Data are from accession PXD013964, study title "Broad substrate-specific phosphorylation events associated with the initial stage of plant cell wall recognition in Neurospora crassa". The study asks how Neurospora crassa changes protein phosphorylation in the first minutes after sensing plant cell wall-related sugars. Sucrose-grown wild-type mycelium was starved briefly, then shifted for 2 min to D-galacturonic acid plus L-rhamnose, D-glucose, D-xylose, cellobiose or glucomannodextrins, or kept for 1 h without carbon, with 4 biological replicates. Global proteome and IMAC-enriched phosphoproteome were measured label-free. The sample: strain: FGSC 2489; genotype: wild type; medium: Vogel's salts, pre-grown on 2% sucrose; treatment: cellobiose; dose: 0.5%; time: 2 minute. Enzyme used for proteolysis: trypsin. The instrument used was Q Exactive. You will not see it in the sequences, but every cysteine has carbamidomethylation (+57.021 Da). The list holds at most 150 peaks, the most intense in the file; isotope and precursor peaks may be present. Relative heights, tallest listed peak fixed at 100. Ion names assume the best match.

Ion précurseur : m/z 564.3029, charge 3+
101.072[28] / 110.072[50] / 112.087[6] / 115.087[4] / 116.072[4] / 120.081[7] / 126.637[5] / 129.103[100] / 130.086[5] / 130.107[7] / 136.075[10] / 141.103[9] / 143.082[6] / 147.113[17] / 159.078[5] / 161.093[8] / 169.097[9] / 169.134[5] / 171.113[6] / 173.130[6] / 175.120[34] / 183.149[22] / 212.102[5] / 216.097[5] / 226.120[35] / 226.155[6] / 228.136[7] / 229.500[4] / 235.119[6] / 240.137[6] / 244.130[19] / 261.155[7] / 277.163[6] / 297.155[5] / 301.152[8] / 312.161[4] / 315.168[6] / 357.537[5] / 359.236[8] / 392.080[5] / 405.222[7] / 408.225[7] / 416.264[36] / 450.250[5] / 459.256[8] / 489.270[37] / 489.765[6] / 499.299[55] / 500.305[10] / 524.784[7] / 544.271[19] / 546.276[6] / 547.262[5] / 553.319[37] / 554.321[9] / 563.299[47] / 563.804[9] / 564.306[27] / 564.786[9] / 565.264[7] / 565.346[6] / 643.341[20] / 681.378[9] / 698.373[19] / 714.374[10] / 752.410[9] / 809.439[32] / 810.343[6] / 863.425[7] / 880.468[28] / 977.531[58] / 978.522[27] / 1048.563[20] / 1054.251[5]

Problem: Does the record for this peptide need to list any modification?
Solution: None.

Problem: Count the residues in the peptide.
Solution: Residues: 18.

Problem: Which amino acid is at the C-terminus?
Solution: Arginine (R).

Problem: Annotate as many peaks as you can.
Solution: [(977.531, "y10"), (110.072, "imm(H)"), (553.319, "y5"), (489.270, "y10++"), (416.264, "y4"), (226.120, "b2-H2O"), (175.120, "y1"), (809.439, "y8"), (880.468, "y9"), (101.072, "imm(Q)"), (564.306, "precursor+++"), (1048.563, "y11"), (643.341, "b7"), (544.271, "b6"), (244.130, "b2"), (714.374, "b8"), (681.378, "y6"), (169.097, "int. AP"), (554.321, "y5 isotope"), (141.103, "int. AP-CO"), (752.410, "y7"), (301.152, "int. ATGA"), (359.236, "y3"), (524.784, "y11++"), (228.136, "int. GAV"), (405.222, "y8++"), (277.163, "y5++"), (171.113, "int. AV"), (112.087, "imm(R-NH3)"), (315.168, "b3"), (159.078, "int. TG"), (297.155, "b3-H2O")]

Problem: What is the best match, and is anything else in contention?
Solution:
* KDATGAVAPAGAQHGIAR: 0.99

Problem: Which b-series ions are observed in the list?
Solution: b2, b3, b6, b7 and b8.

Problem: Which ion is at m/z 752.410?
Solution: m/z 752.410 is identified as y7, representing the last 7 residues (AQHGIAR), charge 1+.

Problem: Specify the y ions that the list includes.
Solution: y1, y3, y4, y5, y6, y7, y8, y9, y10 and y11.

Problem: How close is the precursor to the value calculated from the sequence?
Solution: theoretical_mz=564.3043; error=-2.5 ppm.